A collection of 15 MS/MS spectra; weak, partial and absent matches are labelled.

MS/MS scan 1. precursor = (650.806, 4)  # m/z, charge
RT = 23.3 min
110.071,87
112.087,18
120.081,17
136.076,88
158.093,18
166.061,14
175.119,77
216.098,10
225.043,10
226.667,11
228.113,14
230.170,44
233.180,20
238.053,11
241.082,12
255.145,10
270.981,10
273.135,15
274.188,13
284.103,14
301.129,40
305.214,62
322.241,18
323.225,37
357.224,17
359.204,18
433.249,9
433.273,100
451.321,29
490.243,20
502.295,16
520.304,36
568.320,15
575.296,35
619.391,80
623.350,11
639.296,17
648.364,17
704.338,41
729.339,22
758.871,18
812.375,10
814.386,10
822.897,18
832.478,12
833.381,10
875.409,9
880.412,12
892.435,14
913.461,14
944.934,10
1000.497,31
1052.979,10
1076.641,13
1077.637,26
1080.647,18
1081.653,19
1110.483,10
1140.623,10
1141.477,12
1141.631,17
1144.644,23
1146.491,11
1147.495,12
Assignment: (+304.21)-QSQEDQHRINYEESM(+15.99)MVR
Confidence in the match: about even
Alternatives: (+304.21)-QSQEDQHRINYEESMM(+15.99)VR [less likely]
The doubt is over which residue is modified.
Labelled peaks, assuming the first:
  110.071 imm(H)
  112.087 imm(R-NH3)
  136.076 imm(Y)
  158.093 y1-NH3
  175.119 y1
  274.188 y2
  305.214 intact tag
  433.273 b1
  502.295 b2-H2O
  520.304 b2
  575.296 y5-CH4SO
  639.296 y5
  648.364 b3
  704.338 y6-CH4SO
  833.381 y7-CH4SO
  875.409 b5-NH3
  892.435 b5
  1110.483 y9-CH4SO

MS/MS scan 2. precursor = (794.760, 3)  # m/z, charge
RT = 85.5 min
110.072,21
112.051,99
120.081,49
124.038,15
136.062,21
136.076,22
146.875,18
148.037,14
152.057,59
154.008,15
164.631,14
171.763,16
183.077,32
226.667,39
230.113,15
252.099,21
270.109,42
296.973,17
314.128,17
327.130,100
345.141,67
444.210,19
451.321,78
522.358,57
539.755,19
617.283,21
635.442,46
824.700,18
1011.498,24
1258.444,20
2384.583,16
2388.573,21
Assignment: (+42.01)-SASGVLSFTQQGWEQVLAK(+304.21)
Confidence in the match: highly likely
Mods: acetylation on the N-terminus and a TMTpro tag on K19 | Formula: C101[13C]7H169N25[15N]2O33 | Explained intensity: 48% | Bonds covered: 5 of 18
Labelled peaks:
  120.081 imm(F)
  183.077 b2-H2O
  230.113 int TQ
  270.109 b3-H2O
  327.130 b4-H2O
  345.141 b4
  444.210 b5
  451.321 y1
  522.358 y2
  635.442 y3

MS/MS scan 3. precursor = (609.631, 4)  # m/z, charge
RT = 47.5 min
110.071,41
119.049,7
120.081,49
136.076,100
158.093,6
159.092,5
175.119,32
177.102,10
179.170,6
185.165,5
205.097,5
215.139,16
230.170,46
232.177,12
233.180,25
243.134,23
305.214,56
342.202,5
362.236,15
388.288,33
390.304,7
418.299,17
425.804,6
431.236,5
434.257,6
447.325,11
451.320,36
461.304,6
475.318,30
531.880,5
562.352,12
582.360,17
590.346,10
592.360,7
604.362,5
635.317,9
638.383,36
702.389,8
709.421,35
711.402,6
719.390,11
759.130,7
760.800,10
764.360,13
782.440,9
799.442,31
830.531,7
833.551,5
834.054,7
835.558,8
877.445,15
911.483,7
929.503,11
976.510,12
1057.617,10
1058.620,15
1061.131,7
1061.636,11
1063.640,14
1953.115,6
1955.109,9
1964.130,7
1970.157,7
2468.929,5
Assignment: (+304.21)-LK(+304.21)EK(+304.21)LEAEMK(+304.21)
Confidence in the match: highly likely
Mods: a TMTpro tag on the N-terminus, a TMTpro tag on K2, a TMTpro tag on K4 and a TMTpro tag on K10 | Formula: C85[13C]28H195N17[15N]8O29S | Explained intensity: 16% | Bonds covered: 7 of 9
Labelled peaks:
  305.214 intact tag
  390.304 a1
  418.299 b1
  425.804 b2++
  451.320 y1
  582.360 y2
  711.402 y3
  782.440 y4
  911.483 y5

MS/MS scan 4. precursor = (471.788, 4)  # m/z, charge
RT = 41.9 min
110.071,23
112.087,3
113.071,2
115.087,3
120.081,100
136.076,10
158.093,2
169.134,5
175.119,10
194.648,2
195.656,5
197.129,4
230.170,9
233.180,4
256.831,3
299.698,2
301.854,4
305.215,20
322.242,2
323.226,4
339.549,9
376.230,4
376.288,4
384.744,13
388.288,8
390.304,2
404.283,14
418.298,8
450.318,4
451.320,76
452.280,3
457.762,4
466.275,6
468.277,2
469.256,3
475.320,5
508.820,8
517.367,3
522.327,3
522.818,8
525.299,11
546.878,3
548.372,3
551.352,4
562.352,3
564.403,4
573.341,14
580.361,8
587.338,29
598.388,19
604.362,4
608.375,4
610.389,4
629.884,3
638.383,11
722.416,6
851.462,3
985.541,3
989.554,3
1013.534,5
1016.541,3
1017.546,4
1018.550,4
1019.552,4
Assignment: (+304.21)-IGHRYIEIFK(+304.21)
Confidence in the match: almost certain
Mods: a TMTpro tag on the N-terminus and a TMTpro tag on K10 | Formula: C77[13C]14H144N18[15N]4O20 | Explained intensity: 59% | Bonds covered: 8 of 9
Labelled peaks:
  110.071 imm(H)
  112.087 imm(R-NH3)
  120.081 imm(F)
  136.076 imm(Y)
  256.831 b4+++
  299.698 y2++
  305.215 intact tag
  376.230 b4-NH3++
  384.744 b4++
  390.304 a1
  418.298 b1
  451.320 y1
  457.762 b5-NH3++
  466.275 b5++
  475.320 b2
  522.818 b6++
  587.338 b7++
  598.388 y2

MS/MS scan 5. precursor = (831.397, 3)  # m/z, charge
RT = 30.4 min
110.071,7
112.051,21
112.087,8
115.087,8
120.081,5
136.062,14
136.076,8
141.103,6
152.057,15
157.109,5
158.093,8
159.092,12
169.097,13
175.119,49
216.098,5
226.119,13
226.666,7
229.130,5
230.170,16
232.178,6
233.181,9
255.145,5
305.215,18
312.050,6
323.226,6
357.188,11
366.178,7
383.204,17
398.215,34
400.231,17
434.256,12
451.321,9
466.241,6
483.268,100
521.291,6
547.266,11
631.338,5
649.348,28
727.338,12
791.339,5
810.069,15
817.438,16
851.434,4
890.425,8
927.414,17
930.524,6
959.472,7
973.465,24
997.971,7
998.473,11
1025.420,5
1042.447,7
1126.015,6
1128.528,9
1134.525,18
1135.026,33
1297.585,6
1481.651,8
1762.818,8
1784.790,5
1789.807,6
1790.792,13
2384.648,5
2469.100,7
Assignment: (+304.21)-ESQPAIWNRDAEEDM(+15.99)PQR
Confidence in the match: almost certain
Mods: a TMTpro tag on the N-terminus and oxidation on M15 | Formula: C98[13C]7H163N29[15N]2O37S | Explained intensity: 50% | Bonds covered: 9 of 17
Labelled peaks:
  112.087 imm(R-NH3)
  157.109 y1-H2O
  158.093 y1-NH3
  159.092 imm(W)
  175.119 y1
  305.215 intact tag
  383.204 y3-NH3
  400.231 y3
  434.256 b1
  483.268 y4-CH4SO
  521.291 b2
  547.266 y4
  631.338 b3-H2O
  649.348 b3
  727.338 y6-CH4SO
  791.339 y6
  810.069 parent-CH4SO+++
  817.438 b5
  851.434 b12++
  927.414 y8-CH4SO
  930.524 b6
  973.465 b14++
  1042.447 y9-CH4SO

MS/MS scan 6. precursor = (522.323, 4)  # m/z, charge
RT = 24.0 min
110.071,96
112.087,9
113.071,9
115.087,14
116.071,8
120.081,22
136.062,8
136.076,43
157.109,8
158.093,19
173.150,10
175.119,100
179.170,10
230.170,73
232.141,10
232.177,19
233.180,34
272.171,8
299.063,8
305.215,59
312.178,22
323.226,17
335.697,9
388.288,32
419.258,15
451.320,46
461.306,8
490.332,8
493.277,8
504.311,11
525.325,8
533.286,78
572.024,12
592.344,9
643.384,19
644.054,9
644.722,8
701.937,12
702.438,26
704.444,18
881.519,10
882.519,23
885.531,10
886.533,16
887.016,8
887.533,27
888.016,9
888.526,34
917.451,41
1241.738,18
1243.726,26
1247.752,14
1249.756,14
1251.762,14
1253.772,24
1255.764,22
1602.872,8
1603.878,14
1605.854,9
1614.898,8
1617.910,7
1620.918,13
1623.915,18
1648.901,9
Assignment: (+304.21)-K(+304.21)K(+304.21)PATDGMAVR
Confidence in the match: highly likely
Mods: a TMTpro tag on the N-terminus, a TMTpro tag on K1 and a TMTpro tag on K2 | Formula: C73[13C]21H163N19[15N]6O24S | Explained intensity: 23% | Bonds covered: 3 of 10
Labelled peaks:
  112.087 imm(R-NH3)
  157.109 y1-H2O
  158.093 y1-NH3
  175.119 y1
  305.215 intact tag
  533.286 y5
  917.451 y9

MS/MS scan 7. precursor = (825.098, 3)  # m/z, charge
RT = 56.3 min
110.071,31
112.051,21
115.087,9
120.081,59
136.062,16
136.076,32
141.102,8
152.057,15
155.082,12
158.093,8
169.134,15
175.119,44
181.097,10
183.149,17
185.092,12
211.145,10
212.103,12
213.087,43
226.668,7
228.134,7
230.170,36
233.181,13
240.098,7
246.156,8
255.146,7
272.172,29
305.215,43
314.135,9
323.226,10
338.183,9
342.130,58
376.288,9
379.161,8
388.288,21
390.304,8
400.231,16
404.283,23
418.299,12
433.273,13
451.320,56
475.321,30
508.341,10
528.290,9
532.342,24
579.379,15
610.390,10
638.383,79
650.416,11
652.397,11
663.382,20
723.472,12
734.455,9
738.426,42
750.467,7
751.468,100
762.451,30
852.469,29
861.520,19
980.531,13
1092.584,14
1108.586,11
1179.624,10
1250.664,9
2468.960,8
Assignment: (+304.21)-VAYIPDEMAAQQNPLQQPR
Confidence in the match: almost certain
Mods: a TMTpro tag on the N-terminus | Formula: C102[13C]7H174N28[15N]2O33S | Explained intensity: 49% | Bonds covered: 15 of 18
Labelled peaks:
  136.076 imm(Y)
  158.093 y1-NH3
  175.119 y1
  255.146 y2-NH3
  272.172 y2
  305.215 intact tag
  342.130 int PDE
  376.288 a1
  400.231 y3
  404.283 b1
  475.321 b2
  528.290 y4
  610.390 a3
  638.383 b3
  723.472 a4
  738.426 y6
  751.468 b4
  852.469 y7
  980.531 y8
  1092.584 b7
  1108.586 y9
  1179.624 y10
  1250.664 y11

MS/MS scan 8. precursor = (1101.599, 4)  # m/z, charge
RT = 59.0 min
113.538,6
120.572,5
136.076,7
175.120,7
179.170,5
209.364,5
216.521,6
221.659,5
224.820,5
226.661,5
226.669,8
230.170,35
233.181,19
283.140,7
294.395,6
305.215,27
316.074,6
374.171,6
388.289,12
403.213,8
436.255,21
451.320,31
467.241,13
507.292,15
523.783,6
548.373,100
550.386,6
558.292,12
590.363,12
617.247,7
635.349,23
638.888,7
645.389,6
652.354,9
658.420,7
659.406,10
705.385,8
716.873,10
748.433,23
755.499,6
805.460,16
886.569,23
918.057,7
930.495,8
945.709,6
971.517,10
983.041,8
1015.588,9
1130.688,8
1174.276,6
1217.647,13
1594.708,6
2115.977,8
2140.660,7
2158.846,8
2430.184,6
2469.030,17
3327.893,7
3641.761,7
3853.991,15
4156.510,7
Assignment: (+304.21)-MAQLGPISDAK(+304.21)ENPYGEDDNK(+304.21)SPFPLQPK(+304.21)
Confidence in the match: highly likely
Mods: a TMTpro tag on the N-terminus, a TMTpro tag on K11, a TMTpro tag on K21 and a TMTpro tag on K29 | Formula: C172[13C]28H316N40[15N]8O59S | Explained intensity: 46% | Bonds covered: 11 of 28
Labelled peaks:
  136.076 imm(Y)
  305.215 intact tag
  436.255 b1
  451.320 y1
  507.292 b2
  548.373 y2
  635.349 b3
  658.420 y3-H2O
  659.406 y3-NH3
  748.433 b4
  805.460 b5
  886.569 y5
  1015.588 b7
  1130.688 y7
  1217.647 b9

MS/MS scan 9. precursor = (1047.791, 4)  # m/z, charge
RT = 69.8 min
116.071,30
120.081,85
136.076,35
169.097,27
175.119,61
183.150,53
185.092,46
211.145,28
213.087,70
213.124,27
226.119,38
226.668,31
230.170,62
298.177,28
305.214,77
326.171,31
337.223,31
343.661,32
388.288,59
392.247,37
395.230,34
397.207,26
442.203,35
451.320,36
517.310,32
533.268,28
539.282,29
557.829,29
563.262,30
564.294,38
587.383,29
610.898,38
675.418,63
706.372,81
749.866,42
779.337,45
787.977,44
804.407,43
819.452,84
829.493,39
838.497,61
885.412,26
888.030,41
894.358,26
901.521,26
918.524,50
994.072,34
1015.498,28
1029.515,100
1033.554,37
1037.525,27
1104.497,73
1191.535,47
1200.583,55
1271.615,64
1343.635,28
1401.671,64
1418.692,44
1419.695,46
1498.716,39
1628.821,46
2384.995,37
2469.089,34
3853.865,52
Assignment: (+304.21)-LAALK(+304.21)DEPQTVPDVPSFGESPPLSPIDMDTQER
Confidence in the match: highly likely
Mods: a TMTpro tag on the N-terminus and a TMTpro tag on K5 | Formula: C172[13C]14H297N41[15N]4O61S | Explained intensity: 36% | Bonds covered: 14 of 32
Labelled peaks:
  120.081 imm(F)
  175.119 y1
  298.177 int TVP
  305.214 intact tag
  326.171 int PID
  395.230 int SPPL
  533.268 y4
  610.898 b6++
  675.418 b7++
  749.866 y13++
  779.337 y6
  787.977 b9++
  829.493 b10-H2O++
  838.497 b10++
  888.030 b11++
  894.358 y7
  994.072 b13++
  1104.497 y9
  1191.535 y10
  1401.671 y12
  1498.716 y13

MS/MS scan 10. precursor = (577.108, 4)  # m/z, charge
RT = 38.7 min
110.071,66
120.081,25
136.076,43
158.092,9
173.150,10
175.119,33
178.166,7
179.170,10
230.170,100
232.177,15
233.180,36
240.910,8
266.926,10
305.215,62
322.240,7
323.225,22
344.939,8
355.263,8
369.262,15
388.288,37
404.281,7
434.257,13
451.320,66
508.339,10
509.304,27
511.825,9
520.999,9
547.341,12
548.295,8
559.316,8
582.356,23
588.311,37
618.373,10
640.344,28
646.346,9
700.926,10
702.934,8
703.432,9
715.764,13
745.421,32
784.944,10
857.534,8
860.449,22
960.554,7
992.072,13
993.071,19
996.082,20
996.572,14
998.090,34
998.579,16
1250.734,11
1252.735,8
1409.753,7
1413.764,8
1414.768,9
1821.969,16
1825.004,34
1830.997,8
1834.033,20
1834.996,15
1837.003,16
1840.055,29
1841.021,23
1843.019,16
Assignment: (+304.21)-K(+304.21)YIK(+304.21)DYMK(+304.21)
Confidence in the match: almost certain
Mods: a TMTpro tag on the N-terminus, a TMTpro tag on K1, a TMTpro tag on K4 and a TMTpro tag on K8 | Formula: C83[13C]28H181N15[15N]8O25S | Explained intensity: 23% | Bonds covered: 6 of 7
Labelled peaks:
  136.076 imm(Y)
  305.215 intact tag
  369.262 b1++
  451.320 y1
  520.999 b5+++
  582.356 y2
  703.432 y6++
  745.421 y3
  784.944 y7++
  860.449 y4

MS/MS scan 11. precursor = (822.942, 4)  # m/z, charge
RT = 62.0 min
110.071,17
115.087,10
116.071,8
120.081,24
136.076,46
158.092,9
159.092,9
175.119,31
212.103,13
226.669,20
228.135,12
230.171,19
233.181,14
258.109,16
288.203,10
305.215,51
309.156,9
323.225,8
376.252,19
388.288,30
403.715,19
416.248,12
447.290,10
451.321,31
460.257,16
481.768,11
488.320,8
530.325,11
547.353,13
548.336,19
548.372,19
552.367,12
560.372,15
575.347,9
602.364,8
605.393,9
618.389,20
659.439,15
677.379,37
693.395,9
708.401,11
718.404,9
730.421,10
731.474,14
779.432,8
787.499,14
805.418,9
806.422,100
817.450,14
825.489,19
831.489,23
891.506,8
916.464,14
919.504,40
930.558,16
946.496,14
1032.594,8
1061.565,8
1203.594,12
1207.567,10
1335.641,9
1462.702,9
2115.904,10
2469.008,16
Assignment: (+304.21)-AATEELLANK(+304.21)IQM(+15.99)SSMESQNSLLR
Confidence in the match: about even
Alternatives: (+304.21)-AATEELLANK(+304.21)IQMSSM(+15.99)ESQNSLLR [about even]
The doubt is over which residue is modified.
Labelled peaks, assuming the first:
  158.092 y1-NH3
  175.119 y1
  288.203 y2
  305.215 intact tag
  376.252 b1
  447.290 b2
  488.320 y4
  530.325 b3-H2O
  548.336 b3
  602.364 y5
  618.389 int ANK(+304.21)
  677.379 b4
  730.421 y6
  731.474 int LANK(+304.21)
  806.422 b5
  817.450 y7
  825.489 b10++
  891.506 a6
  919.504 b6
  946.496 y8
  1032.594 b7
  1462.702 y13-CH4SO

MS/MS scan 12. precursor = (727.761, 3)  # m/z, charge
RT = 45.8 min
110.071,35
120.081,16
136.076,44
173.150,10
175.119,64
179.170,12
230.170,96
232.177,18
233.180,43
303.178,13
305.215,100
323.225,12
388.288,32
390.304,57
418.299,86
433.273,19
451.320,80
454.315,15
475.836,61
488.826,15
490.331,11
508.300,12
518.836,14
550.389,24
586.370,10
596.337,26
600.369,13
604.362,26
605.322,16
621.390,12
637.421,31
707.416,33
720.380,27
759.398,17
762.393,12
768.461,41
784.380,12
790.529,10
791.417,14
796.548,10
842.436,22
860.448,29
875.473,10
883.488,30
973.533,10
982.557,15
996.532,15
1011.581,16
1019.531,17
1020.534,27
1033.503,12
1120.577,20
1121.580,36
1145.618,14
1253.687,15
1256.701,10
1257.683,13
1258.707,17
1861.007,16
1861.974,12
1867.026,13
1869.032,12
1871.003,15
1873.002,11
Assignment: (+304.21)-IGEK(+304.21)YVDMSVK(+304.21)
Confidence in the match: almost certain
Mods: a TMTpro tag on the N-terminus, a TMTpro tag on K4 and a TMTpro tag on K11 | Formula: C80[13C]21H168N16[15N]6O27S | Explained intensity: 38% | Bonds covered: 9 of 10
Labelled peaks:
  136.076 imm(Y)
  305.215 intact tag
  390.304 a1
  418.299 b1
  451.320 y1
  518.836 b4++
  550.389 y2
  600.369 b5++
  604.362 b3
  637.421 y3
  707.416 b7++
  768.461 y4
  883.488 y5
  982.557 y6
  1145.618 y7

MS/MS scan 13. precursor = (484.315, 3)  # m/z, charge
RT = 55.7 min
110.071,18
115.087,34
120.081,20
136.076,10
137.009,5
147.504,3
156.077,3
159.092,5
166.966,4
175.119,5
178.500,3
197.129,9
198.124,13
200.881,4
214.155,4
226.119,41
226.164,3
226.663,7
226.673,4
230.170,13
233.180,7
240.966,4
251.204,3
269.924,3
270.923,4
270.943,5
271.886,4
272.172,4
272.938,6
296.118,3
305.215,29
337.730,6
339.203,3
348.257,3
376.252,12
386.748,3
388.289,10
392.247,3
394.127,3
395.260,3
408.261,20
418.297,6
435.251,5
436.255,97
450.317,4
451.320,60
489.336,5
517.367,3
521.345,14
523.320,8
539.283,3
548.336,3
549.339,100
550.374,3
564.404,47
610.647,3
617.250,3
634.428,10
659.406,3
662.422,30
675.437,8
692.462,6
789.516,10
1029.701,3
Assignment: (+304.21)-MLIPQLK(+304.21)
Confidence in the match: almost certain
Mods: a TMTpro tag on the N-terminus and a TMTpro tag on K7 | Formula: C55[13C]14H121N11[15N]4O15S | Explained intensity: 64% | Bonds covered: 6 of 6
Labelled peaks:
  198.124 int PQ-CO
  226.119 int PQ
  226.164 y1++
  305.215 intact tag
  339.203 int IPQ
  386.748 y4-NH3++
  395.260 y4++
  408.261 a1
  436.255 b1
  451.320 y1
  521.345 a2
  549.339 b2
  564.404 y2
  634.428 a3
  662.422 b3
  675.437 y3-NH3
  692.462 y3
  789.516 y4

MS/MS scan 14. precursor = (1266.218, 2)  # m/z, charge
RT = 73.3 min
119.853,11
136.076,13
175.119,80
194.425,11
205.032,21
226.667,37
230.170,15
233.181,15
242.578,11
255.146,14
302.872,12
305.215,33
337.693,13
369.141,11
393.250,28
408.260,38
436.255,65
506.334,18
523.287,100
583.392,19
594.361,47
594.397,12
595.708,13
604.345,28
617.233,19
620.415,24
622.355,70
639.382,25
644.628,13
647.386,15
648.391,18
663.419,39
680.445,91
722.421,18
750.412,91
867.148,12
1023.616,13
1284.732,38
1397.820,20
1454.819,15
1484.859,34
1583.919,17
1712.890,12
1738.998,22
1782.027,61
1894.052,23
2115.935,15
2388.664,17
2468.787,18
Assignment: (+304.21)-MSVQPTVSLGGFEITPPVVLR
Confidence in the match: almost certain
Mods: a TMTpro tag on the N-terminus | Formula: C109[13C]7H192N26[15N]2O32S | Explained intensity: 68% | Bonds covered: 12 of 20
Labelled peaks:
  175.119 y1
  305.215 intact tag
  393.250 int PPVV
  408.260 a1
  436.255 b1
  506.334 int PPVVL
  523.287 b2
  583.392 y5
  594.361 a3
  604.345 b3-H2O
  622.355 b3
  663.419 y6-NH3
  680.445 y6
  722.421 a4
  750.412 b4
  1023.616 y9
  1284.732 y12
  1397.820 y13
  1484.859 y14
  1583.919 y15
  1782.027 y17

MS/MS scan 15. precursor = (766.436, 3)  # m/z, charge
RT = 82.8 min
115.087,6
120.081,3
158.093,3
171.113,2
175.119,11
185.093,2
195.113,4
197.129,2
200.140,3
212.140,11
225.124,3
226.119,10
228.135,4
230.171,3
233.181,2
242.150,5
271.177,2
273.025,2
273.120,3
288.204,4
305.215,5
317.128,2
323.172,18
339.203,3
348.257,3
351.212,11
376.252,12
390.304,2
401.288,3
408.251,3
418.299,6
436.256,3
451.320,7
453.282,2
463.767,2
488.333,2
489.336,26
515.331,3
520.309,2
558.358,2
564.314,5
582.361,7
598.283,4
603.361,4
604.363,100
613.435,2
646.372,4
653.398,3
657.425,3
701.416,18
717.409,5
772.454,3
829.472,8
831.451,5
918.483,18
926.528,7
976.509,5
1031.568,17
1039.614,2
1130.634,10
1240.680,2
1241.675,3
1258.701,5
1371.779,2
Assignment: (+304.21)-ALDPPQLQVISNAMNLLR
Confidence in the match: almost certain
Mods: a TMTpro tag on the N-terminus | Formula: C95[13C]7H174N26[15N]2O29S | Explained intensity: 74% | Bonds covered: 16 of 17
Labelled peaks:
  158.093 y1-NH3
  175.119 y1
  195.113 int PP
  200.140 int QV-CO
  226.119 int PQ
  228.135 int QV
  242.150 int QL
  271.177 y2-NH3
  273.120 int SNA
  288.204 y2
  305.215 intact tag
  317.128 int NAM
  323.172 int PPQ
  339.203 int PQL
  348.257 a1
  376.252 b1
  401.288 y3
  436.256 int PPQL
  489.336 b2
  515.331 y4
  564.314 int PPQLQ
  604.363 b3
  646.372 y5
  701.416 b4
  717.409 y6
  831.451 y7
  918.483 y8
  926.528 b6
  1031.568 y9
  1039.614 b7
  1130.634 y10
  1240.680 y11-H2O
  1241.675 y11-NH3
  1258.701 y11
  1371.779 y12

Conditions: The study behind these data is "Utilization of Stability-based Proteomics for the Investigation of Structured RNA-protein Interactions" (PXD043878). In terms of species, the sample is from Homo sapiens. The sample was digested using trypsin. Spectra were acquired by HCD fragmentation; the instrument was Orbitrap Exploris 480.